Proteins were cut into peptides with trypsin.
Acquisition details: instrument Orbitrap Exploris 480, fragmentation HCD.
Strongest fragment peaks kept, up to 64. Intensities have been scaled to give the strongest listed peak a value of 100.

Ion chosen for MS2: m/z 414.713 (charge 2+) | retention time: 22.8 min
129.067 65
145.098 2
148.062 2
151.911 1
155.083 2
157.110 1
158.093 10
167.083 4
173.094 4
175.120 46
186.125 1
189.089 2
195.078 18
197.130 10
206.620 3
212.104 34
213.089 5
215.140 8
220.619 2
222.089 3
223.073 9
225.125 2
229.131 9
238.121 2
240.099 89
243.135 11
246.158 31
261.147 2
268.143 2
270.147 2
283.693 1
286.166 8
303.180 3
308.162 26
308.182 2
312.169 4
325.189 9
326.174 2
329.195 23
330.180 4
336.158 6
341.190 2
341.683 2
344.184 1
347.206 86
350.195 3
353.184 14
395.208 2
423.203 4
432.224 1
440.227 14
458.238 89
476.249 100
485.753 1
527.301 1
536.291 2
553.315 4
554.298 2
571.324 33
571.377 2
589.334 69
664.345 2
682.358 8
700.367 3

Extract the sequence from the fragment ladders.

Converting the precursor at m/z 414.713 (2+) to neutral mass gives 827.411 Da.

From the C-terminus, the y series, with water plus one proton (19.018) as its origin:
y1 175.120: +156.102 = R
y2 246.158: +71.038 = A
y3 347.206: +101.048 = T
y4 476.249: +129.043 = E
y5 589.334: +113.085 = L/I
The gap from the last y ion to the whole peptide (MH+) is 239.08, which corresponds to residues not identified by this step

The b-ion series, read from the N-terminus, with a start of 1.007 (one proton):
b? 240.099: +239.092 = residues not identified by this step
b? 353.184: +113.085 = L/I

From these steps alone: <gap 239.092>LETAR. Leu and Ile weigh the same, so both are written L.

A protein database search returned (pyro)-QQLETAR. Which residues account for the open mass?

239.092 = (pyro)-QQ (calculated 239.091)
Peptide mass: 827.414 Da (calculated).

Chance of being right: 98%
Fragment matches: internal TA-CO at 145.098, internal TA-H2O at 155.083, y1-H2O at 157.110, y1-NH3 at 158.093, internal TA at 173.094, y1 at 175.120, a2 at 212.104, internal LE-CO at 215.140, b2-H2O at 222.089, b2-NH3 at 223.073, internal LE-H2O at 225.125, y2-NH3 at 229.131, b2 at 240.099, internal LE at 243.135, y2 at 246.158, y5-H2O++ at 286.166, a3 at 325.189, internal LET-H2O at 326.174, y3-H2O at 329.195, y3-NH3 at 330.180, b3-NH3 at 336.158, internal LET at 344.184, y3 at 347.206, y6-H2O++ at 350.195, b3 at 353.184, y4-H2O at 458.238, y4 at 476.249, y5-H2O at 571.324, y5 at 589.334, y6-NH3 at 700.367